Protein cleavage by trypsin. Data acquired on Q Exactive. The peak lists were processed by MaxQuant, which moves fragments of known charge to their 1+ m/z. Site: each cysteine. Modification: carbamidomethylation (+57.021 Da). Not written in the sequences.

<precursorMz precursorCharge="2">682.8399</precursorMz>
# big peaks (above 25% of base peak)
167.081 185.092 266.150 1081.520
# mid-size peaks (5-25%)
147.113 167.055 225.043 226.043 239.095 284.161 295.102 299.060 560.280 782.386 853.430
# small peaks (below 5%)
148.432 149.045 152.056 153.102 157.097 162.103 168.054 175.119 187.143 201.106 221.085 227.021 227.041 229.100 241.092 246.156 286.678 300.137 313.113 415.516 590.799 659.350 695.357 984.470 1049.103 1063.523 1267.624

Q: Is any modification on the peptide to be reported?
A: No, there is none to report.

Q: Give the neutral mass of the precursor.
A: 1363.665 Da, which is the difference m/z − 1.00728 multiplied by 2.

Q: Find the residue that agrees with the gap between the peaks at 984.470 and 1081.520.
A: Here the gap is 97.050, a match for proline (P) with its residue mass of 97.053.

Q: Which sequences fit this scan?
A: PSVPMASTSATTSK, probability 99%

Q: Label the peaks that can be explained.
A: [(147.11, "y1"), (695.36, "y7"), (782.39, "y8"), (853.43, "y9"), (984.47, "y10"), (1081.52, "y11"), (590.80, "y12++"), (1267.62, "y13"), (185.09, "b2"), (284.16, "b3"), (167.08, "b2-H2O"), (266.15, "b3-H2O"), (157.10, "a2"), (201.11, "internal-PM-CO"), (229.10, "internal-PM"), (300.14, "internal-PMA")]